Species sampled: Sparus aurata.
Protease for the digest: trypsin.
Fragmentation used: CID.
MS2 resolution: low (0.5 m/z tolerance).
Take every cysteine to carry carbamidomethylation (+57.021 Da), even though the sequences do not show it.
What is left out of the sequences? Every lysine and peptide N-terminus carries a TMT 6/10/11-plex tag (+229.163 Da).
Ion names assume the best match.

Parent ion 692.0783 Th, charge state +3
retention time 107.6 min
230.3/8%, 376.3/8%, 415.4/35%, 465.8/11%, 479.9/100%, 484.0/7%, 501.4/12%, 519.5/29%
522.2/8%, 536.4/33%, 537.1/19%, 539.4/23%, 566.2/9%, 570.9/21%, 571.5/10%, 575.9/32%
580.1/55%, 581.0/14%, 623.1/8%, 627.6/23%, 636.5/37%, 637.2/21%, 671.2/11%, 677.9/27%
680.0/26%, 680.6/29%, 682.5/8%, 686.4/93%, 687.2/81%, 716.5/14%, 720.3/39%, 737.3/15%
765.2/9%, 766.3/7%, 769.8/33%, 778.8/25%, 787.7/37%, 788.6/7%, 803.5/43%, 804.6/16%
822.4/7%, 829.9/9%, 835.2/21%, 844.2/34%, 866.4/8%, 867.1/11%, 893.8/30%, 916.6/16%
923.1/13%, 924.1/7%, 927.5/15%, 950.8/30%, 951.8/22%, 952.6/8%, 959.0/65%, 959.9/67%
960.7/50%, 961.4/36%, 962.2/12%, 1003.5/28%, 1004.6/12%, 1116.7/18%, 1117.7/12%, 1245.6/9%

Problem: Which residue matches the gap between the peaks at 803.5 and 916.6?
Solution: They sit 113.1 apart, and that matches leucine or isoleucine (L/I) (residue mass 113.1).

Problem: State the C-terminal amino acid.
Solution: Arginine [R].

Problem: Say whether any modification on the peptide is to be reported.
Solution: Modifications to report: none.

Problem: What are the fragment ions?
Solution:
501.4 y4
716.5 y6 +NT
803.5 y7 +S
916.6 y8 +I
1003.5 y9 +S
1116.7 y10 +L
1245.6 y11 +E
866.4 y13 2+ +KE
415.4 b3 2+ +LKE
479.9 b4 2+ +E
536.4 b5 2+ +L
580.1 b6 2+ +S
636.5 b7 2+ +I
680.0 b8 2+ +S
737.3 b9 2+ +N
787.7 b10 2+ +T
844.2 b11 2+ +L
893.8 b12 2+ +V
950.8 b13 2+ +N
682.5 b2-H2O
627.6 b7-H2O 2+
671.2 b8-H2O 2+
778.8 b10-H2O 2+
835.2 b11-H2O 2+
686.4 p-H2O 3+
804.6 y7 13C
1004.6 y9 13C
1117.7 y10 13C

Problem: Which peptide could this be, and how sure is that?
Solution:
* LKEELSISNTLVNR (0.99)

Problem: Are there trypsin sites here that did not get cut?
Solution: The sequence shows 1: after K2.

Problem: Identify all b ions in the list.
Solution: b3, b4, b5, b6, b7, b8, b9, b10, b11, b12 and b13.